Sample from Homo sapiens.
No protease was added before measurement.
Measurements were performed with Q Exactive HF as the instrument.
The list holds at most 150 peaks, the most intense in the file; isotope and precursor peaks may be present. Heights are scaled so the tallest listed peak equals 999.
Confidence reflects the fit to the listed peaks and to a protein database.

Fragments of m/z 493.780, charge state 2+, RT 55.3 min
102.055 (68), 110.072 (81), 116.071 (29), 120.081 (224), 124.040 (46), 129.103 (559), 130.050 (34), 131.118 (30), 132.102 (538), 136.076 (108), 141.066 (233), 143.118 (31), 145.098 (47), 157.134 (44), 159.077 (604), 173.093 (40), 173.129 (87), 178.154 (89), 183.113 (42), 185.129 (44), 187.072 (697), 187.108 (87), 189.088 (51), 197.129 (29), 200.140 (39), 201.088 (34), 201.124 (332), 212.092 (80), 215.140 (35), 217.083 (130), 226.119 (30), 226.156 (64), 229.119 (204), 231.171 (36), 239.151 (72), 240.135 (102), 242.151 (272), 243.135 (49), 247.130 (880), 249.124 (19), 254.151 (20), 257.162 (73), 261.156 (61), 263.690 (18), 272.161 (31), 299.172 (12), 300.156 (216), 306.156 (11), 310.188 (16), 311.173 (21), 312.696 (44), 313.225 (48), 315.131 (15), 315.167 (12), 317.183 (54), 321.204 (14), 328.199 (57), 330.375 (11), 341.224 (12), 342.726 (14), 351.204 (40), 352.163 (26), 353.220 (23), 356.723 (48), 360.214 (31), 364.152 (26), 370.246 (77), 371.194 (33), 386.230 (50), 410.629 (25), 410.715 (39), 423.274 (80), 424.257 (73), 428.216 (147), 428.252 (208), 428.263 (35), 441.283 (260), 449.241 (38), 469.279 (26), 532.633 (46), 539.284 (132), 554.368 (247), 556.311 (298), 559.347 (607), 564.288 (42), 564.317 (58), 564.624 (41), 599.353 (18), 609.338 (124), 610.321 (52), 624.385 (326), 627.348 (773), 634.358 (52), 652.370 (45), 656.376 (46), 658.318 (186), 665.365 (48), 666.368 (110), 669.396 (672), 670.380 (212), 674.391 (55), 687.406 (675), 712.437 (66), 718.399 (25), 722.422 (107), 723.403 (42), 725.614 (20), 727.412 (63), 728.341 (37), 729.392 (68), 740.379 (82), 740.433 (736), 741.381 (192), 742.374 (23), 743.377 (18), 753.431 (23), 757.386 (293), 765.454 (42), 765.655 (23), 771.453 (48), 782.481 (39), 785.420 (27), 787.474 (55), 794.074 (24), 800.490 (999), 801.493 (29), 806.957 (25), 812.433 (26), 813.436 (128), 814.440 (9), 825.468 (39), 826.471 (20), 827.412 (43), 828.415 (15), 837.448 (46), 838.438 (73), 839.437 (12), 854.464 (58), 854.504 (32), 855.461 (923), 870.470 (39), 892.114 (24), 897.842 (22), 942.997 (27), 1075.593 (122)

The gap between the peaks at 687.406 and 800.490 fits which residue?
A residue mass of 113.084, that of leucine or isoleucine (L/I), matches the observed gap of 113.084.

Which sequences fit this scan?
GELQKAIDL
Probability correct: 99%

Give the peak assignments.
102.055 is immonium E, 132.102 is y(1), 157.134 is AI-28 internal, 159.077 is a(2), 185.129 is AI internal, 187.072 is b(2), 200.140 is KA internal, 215.140 is EL-28 internal, 229.119 is y(2)-18, 242.151 is LQ internal, 243.135 is EL internal, 247.130 is y(2), 257.162 is QK internal, 272.161 is a(3), 300.156 is b(3), 313.225 is KAI internal, 328.199 is QKA internal, 360.214 is y(3), 370.246 is LQK internal, 371.194 is ELQ internal, 428.216 is b(4), 428.252 is KAID internal, 441.283 is LQKA internal, 539.284 is b(5)-17, 556.311 is b(5), 559.347 is y(5), 599.353 is a(6), 609.338 is b(6)-18, 610.321 is b(6)-17, 627.348 is b(6), 669.396 is y(6)-18, 670.380 is y(6)-17, 687.406 is y(6), 712.437 is a(7), 722.422 is b(7)-18, 723.403 is b(7)-17, 740.433 is b(7), 782.481 is y(7)-18, 800.490 is y(7), 801.493 is y(7)+i, 837.448 is b(8)-18, 838.438 is b(8)-17, 839.437 is b(8)-17+i, 855.461 is b(8)

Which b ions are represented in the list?
b2, b3, b4, b5, b6, b7 and b8.

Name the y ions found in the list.
y1, y2, y3, y5, y6 and y7.

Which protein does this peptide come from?
Putative protein FAM10A4 (ST13P4, Q8IZP2), residues 124 to 132; number of other genes with the same peptide: 2.